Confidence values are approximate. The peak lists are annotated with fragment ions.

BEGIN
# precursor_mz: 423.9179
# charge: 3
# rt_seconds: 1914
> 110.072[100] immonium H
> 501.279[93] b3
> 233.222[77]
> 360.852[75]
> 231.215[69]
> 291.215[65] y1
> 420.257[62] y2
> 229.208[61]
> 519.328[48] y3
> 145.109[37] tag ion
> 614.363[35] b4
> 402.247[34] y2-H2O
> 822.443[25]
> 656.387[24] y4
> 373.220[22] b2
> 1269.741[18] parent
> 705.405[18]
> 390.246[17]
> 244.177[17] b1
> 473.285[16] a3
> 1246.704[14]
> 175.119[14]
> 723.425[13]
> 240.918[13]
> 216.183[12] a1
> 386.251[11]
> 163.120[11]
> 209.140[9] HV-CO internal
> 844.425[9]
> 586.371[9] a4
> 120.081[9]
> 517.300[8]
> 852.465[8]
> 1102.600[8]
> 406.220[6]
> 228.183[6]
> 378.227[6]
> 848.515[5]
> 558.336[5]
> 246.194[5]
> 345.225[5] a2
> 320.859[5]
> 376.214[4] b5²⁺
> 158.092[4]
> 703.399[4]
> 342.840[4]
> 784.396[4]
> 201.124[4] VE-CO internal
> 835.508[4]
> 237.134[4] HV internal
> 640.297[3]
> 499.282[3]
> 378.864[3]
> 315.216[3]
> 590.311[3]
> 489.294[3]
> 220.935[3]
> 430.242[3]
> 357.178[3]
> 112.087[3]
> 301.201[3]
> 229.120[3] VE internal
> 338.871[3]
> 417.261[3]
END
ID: (+144.10)-VEQLHVEK(+144.10)
Match confidence: 99%
Modifications: an iTRAQ 4-plex tag on the N-terminus and an iTRAQ 4-plex tag on K8
Monoisotopic mass: 1268.7332 Da
Backbone bonds with an ion: 7 of 7
Order taken from the database: none

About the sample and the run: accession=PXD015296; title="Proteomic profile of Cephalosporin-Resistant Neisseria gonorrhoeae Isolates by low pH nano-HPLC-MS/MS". The biological material was derived from Neisseria gonorrhoeae. The study compares the whole-cell proteomes of three extended-spectrum cephalosporin-resistant Neisseria gonorrhoeae clinical isolates with the susceptible reference strain ATCC 49226 to explore resistance mechanisms. All four strains were labelled with iTRAQ 4plex, mixed, and fractionated by high-pH reversed-phase chromatography before low-pH nano-LC-MS/MS. Digestion enzyme: trypsin. Mass spectrometer used: Q Exactive.